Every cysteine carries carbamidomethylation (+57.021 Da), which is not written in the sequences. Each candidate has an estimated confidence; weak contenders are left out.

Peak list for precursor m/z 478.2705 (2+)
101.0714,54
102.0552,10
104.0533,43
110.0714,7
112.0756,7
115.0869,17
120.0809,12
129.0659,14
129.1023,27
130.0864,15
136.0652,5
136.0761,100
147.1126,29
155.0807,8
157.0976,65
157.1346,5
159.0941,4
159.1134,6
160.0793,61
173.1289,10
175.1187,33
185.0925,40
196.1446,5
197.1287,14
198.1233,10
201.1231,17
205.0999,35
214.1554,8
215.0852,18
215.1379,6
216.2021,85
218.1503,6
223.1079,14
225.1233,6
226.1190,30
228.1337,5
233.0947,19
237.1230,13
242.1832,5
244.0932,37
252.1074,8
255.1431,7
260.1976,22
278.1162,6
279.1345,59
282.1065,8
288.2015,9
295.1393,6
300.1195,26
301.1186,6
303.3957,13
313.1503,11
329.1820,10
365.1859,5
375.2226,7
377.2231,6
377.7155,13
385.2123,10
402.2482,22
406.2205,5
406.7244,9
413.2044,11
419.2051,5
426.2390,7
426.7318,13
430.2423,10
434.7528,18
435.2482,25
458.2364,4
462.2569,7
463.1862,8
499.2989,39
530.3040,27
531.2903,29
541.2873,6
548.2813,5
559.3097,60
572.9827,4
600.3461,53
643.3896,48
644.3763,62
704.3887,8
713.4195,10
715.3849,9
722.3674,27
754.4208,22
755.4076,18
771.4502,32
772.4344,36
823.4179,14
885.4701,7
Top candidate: SPQLQNLR
ID confidence: 0.99
Modifications: none; Chemical formula: C40H70N14O13; Error: +1.8 ppm; Matched intensity: 23%; Backbone bonds with an ion: 7 of 7; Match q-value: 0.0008; Precursor neutral mass: 954.526 Da
Peak identities: immonium Q = 101.0714, a2 = 157.0976, y1 = 175.1187, b2 = 185.0925, y2 = 288.2015, b3-H2O = 295.1393, b3 = 313.1503, y6-NH3(2+) = 377.7155, y3 = 402.2482, b4 = 426.2390, y7(2+) = 434.7528, y4 = 530.3040, y5 = 643.3896, y6-NH3 = 754.4208, y6 = 771.4502

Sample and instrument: The proteins had been digested by trypsin. Fragmentation = HCD.